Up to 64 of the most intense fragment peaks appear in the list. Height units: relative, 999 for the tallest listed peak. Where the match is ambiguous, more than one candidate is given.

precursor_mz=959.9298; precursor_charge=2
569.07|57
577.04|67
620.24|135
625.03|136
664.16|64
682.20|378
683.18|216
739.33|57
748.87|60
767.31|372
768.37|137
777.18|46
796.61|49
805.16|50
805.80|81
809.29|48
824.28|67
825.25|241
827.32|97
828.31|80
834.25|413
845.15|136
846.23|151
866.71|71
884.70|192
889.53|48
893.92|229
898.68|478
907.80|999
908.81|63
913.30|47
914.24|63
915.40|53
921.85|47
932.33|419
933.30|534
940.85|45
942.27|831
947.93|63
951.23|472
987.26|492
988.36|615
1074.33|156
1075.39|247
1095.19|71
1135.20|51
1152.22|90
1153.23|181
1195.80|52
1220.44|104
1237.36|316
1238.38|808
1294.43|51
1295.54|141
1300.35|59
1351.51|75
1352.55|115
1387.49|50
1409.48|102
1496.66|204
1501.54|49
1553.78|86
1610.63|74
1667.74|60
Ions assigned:
mz,ion
625.03,y8
682.20,y9 +G
845.15,y10 +Y
932.33,y11 +S
1095.19,y12 +Y
1152.22,y13 +G
620.24,b5
767.31,b6 +F
824.28,b7 +G
987.26,b8 +Y
1074.33,b9 +S
1237.36,b10 +Y
1294.43,b11 +G
1351.51,b12 +G
664.16,y9-18
827.32,y10-18
914.24,y11-18
739.33,a6
951.23,precursor-18^2+
683.18,y9 13C
768.37,b6 13C
Proposed peptide: [TMTpro]-GGGGSFGYSYGGGSGGGFS - highly likely
Modified residues: a TMTpro tag on the N-terminus
Chemical formula: C78[13C]7H116N20[15N]2O29
Precursor mass error: -0.2 ppm
Matched intensity: 33%
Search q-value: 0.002
Protein match: Keratin, type I cytoskeletal 9 (KRT9, P35527)
Measured neutral mass: 1917.845 Da

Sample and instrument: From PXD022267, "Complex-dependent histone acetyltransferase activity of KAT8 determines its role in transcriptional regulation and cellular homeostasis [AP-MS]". The sample was taken from Homo sapiens. Sample conditions: strain: THP-1; material: cells, anti-FLAG immunoprecipitate; treatment: anti-FLAG pull-down; mixed bait: parental, FLAG-KANSL2, FLAG-KANSL3, FLAG-KAT8. The peptides result from digestion with trypsin. Instrument: Orbitrap Fusion Lumos (fragmentation by CID). Fragment tolerance: 0.5 m/z.